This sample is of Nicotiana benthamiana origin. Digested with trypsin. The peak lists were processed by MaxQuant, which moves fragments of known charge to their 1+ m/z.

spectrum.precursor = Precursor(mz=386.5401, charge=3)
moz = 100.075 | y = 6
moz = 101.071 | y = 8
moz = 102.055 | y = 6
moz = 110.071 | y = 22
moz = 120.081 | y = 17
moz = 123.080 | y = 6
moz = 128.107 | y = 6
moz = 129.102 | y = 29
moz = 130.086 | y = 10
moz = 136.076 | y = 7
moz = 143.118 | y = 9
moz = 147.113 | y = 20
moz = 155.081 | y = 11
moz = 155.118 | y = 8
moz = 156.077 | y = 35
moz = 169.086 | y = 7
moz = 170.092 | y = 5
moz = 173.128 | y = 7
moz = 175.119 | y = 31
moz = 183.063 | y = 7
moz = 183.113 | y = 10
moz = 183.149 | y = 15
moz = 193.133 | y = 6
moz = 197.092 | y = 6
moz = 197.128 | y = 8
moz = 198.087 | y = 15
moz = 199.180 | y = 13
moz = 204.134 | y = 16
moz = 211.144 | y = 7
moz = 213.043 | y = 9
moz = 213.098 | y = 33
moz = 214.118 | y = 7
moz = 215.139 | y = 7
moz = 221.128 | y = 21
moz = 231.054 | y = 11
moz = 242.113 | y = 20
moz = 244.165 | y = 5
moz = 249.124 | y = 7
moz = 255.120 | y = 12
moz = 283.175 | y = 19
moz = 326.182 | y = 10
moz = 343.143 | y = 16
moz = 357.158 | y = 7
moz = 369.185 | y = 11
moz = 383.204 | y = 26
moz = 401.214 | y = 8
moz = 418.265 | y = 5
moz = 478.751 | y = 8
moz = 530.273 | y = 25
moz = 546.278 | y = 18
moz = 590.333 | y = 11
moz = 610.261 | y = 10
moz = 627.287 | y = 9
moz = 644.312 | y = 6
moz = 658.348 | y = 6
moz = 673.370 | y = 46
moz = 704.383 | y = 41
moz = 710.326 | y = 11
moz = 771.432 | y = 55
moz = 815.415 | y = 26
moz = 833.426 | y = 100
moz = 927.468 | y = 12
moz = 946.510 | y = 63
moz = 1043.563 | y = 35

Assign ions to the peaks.
175.12 (y1 +R), 401.21 (y3 +PE), 704.38 (y5 +FR), 833.43 (y6 +E), 946.51 (y7 +L), 1043.56 (y8 +P), 383.20 (y3-H2O), 815.42 (y6-H2O), 530.27 (internal EFRP), 102.06 (immonium E), 120.08 (immonium F)

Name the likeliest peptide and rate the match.
NPLEFRPER (99%)

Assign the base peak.
Ion: y6. m/z: 833.426. Corresponds to the last 6 residues (EFRPER), charge 1+.